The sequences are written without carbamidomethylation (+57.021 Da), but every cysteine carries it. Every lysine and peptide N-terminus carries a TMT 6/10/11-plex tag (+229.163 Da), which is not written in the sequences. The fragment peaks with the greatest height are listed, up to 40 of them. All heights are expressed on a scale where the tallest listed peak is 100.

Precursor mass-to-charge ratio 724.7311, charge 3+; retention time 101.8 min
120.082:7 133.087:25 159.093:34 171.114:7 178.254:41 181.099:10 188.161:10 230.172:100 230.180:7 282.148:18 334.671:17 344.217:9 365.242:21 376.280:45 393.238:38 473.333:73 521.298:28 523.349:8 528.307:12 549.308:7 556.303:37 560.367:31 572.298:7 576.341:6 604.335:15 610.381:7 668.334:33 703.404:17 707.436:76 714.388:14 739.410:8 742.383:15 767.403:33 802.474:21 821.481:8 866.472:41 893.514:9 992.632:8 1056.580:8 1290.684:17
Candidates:
  YQM(ox)VVPTTWNFSPK: secure, 99%
Molecular formula: C96[13C]8H156N20[15N]2O26S; Calculated mass: 2171.1491 Da; Error: +10.3 ppm; Intensity explained: 68%; Cleavages seen: 10 of 13; Protein's organism: Desulfitobacterium hafniense; Observed mass: 2171.171 Da; Order taken from the database: P6-W9
Annotation:
* 376.28 = y1
* 473.33 = y2
* 560.37 = y3
* 707.44 = y4
* 821.48 = y5
* 393.24 = b1
* 521.30 = b2
* 668.33 = b3
* 767.40 = b4
* 866.47 = b5
* 604.34 = b3-CH4SO
* 703.40 = b4-CH4SO
* 802.47 = b5-CH4SO
* 365.24 = a1
* 739.41 = a4
* 120.08 = imm. F
* 159.09 = imm. W
* 230.17 = intact tag

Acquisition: The sample was sourced from Desulfitobacterium hafniense DCB-2. Recorded for this sample: strain: DCB-2; material: cells; extract: OFF-Gel peptide fraction; fraction: 12. Protease: trypsin. The instrument was Orbitrap Fusion Lumos, and the fragmentation method was HCD.